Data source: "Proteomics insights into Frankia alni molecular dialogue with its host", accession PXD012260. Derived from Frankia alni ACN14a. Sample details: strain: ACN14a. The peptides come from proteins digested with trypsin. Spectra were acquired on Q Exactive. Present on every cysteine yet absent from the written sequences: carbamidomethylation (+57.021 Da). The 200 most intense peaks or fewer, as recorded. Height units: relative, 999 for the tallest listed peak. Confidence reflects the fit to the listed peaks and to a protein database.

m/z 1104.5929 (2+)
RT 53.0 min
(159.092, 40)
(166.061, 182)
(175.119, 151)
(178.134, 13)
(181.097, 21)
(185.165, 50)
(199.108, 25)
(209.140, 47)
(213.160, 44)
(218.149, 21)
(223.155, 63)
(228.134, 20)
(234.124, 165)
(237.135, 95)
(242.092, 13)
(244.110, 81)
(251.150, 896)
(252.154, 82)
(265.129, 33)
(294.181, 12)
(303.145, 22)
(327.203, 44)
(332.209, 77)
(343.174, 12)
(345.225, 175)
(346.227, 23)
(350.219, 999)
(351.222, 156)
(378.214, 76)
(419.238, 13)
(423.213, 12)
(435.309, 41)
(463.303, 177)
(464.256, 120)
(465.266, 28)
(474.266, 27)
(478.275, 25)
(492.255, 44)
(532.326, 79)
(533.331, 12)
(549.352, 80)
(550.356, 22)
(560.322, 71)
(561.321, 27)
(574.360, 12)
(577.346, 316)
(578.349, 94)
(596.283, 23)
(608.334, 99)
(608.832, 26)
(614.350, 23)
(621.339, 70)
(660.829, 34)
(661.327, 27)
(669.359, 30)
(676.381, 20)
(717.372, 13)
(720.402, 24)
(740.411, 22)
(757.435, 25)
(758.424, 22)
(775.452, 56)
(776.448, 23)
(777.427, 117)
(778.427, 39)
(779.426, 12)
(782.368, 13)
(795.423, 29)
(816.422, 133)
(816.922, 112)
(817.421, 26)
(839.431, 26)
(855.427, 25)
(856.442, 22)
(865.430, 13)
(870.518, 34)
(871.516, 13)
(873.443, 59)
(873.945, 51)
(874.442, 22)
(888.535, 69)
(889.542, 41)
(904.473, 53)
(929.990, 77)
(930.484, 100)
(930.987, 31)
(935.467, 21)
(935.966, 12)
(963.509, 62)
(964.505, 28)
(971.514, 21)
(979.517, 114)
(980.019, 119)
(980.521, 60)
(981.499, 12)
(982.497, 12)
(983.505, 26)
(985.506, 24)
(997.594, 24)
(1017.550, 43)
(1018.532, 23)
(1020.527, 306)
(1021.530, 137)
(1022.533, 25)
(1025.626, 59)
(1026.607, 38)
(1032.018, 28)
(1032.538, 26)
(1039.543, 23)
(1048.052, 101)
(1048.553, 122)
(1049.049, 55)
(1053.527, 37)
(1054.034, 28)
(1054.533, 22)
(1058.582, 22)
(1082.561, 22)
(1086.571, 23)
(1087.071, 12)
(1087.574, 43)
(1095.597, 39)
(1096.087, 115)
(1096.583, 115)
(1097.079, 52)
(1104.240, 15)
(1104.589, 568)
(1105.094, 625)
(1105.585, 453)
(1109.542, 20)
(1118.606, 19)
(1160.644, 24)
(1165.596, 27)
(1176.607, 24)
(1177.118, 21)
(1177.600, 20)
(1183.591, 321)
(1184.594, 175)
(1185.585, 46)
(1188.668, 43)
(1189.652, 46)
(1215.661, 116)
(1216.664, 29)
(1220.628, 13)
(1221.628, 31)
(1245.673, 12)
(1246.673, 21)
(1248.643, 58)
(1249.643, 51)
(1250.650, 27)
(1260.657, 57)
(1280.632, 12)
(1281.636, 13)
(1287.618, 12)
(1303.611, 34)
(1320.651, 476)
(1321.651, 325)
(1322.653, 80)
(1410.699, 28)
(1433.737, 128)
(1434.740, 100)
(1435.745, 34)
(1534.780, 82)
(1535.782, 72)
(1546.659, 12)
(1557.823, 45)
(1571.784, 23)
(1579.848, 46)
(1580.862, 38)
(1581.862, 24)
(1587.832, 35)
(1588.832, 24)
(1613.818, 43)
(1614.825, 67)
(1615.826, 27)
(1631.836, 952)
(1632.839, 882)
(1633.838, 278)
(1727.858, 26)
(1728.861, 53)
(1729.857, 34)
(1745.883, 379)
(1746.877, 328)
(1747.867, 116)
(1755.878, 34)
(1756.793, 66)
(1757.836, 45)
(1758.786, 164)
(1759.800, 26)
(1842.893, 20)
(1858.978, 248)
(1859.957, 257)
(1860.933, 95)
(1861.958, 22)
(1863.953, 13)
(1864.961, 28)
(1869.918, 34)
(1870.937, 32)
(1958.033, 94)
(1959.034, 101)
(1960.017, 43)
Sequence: IHVLNPTLHYGWGVFEGIR
Confidence: near certain
Runners-up: none close
Modifications: none
Elemental formula: C105H154N28O25
Monoisotopic mass: 2207.1640 Da
Matched intensity: 77%
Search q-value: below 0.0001
Taxon: Frankia alni
Precursor neutral mass: 2207.171 Da
Order taken from the database: G17-I18
Matched peaks: imm W 159.092, y1+ 175.119, internal PT-H2O 181.097, internal VL-CO 185.165, internal PT 199.108, internal HV-CO 209.140, internal VL 213.160, a2+ 223.155, internal LN 228.134, internal HV 237.135, internal GW 244.110, b2+ 251.150, b2+ isotope 252.154, internal VLN 327.203, b3-H2O+ 332.209, internal WGV 343.174, y3+ 345.225, y3+ isotope 346.227, b3+ 350.219, b3+ isotope 351.222, a4+ 435.309, b4+ 463.303, y4+ 474.266, a5+ 549.352, a5+ isotope 550.356, b5-NH3+ 560.322, b5-NH3+ isotope 561.321, b5+ 577.346, b5+ isotope 578.349, y5+ 621.339, y11++ 660.829, y11++ isotope 661.327, y12++ 717.372, y6+ 720.402, b7-H2O+ 757.435, b7-NH3+ 758.424, b7+ 775.452, y7+ 777.427, y7+ isotope 778.427, y7+ 2nd isotope 779.426, y14++ 816.422, y14++ isotope 816.922, y14++ 2nd isotope 817.421, b8-H2O+ 870.518, b8-H2O+ isotope 871.516, y15++ 873.443, y15++ isotope 873.945, y15++ 2nd isotope 874.442, b8+ 888.535, b8+ isotope 889.542, y16++ 929.990, y16++ isotope 930.484, y16++ 2nd isotope 930.987, y8+ 963.509, y8+ isotope 964.505, y17++ 979.517, y17++ isotope 980.019, y17++ 2nd isotope 980.521, y9+ 1020.527, y9+ isotope 1021.530, y9+ 2nd isotope 1022.533, y18-NH3++ 1039.543, y18++ 1048.052, y18++ isotope 1048.553, y18++ 2nd isotope 1049.049, prec-H2O++ 1095.597, prec-NH3++ 1096.087, prec-NH3++ isotope 1096.583, prec-NH3++ 2nd isotope 1097.079, prec++ 1104.589, prec++ isotope 1105.094, y10+ 1183.591, y10+ isotope 1184.594, b10+ 1188.668, b11+ 1245.673, y11-NH3+ 1303.611, y11+ 1320.651, y11+ isotope 1321.651, y11+ 2nd isotope 1322.653, y12+ 1433.737, y12+ isotope 1434.740, y12+ 2nd isotope 1435.745, y13+ 1534.780, y13+ isotope 1535.782, b14+ 1587.832, b14+ isotope 1588.832, y14-H2O+ 1613.818, y14-NH3+ 1614.825, y14-NH3+ isotope 1615.826, y14+ 1631.836, y14+ isotope 1632.839, y14+ 2nd isotope 1633.838, y15-H2O+ 1727.858, y15-NH3+ 1728.861, y15-NH3+ isotope 1729.857, y15+ 1745.883, y15+ isotope 1746.877, y15+ 2nd isotope 1747.867, y16+ 1858.978, b16+ 1863.953, b16+ isotope 1864.961, y17+ 1958.033, y17+ isotope 1959.034